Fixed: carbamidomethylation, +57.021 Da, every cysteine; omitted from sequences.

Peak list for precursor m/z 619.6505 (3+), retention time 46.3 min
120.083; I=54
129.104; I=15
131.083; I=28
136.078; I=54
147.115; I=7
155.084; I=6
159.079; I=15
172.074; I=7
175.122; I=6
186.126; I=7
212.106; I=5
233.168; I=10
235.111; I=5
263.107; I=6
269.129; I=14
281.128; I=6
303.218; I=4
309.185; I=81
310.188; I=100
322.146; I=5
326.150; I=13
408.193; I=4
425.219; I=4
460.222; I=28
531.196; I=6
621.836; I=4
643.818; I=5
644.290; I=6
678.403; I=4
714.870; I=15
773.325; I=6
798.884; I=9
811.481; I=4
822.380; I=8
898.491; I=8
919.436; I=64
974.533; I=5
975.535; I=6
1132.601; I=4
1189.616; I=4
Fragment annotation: y(1) +K = 147.12, y(2) +R = 303.22, y(5) +LFD = 678.40, y(7) +GY = 898.49, y(11)(2+) = 621.84, y(13)(2+) +GE = 714.87, b(2) +NG = 172.07, y(1)-18 = 129.10, F immonium = 120.08, Y immonium = 136.08
Peptide call: NGGSIGETGSVGYLFDRK [0.90]
Elemental formula: C80H125N23O28 | Calculated monoisotopic mass: 1855.9064 Da | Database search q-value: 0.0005 | From protein: Probable transcriptional regulatory protein CKN69_12720 (CKN69_12720, A0A5F0MD44) | Protein positions: 120-137

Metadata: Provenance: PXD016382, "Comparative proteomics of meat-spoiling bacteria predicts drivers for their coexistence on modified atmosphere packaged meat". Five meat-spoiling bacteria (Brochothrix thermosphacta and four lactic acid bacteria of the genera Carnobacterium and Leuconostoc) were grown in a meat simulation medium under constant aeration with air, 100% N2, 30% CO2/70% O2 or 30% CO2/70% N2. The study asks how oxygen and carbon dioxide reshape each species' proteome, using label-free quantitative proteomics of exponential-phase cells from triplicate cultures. Digestion was done with trypsin. Note that the data were acquired on Q Exactive HF-X with HCD fragmentation.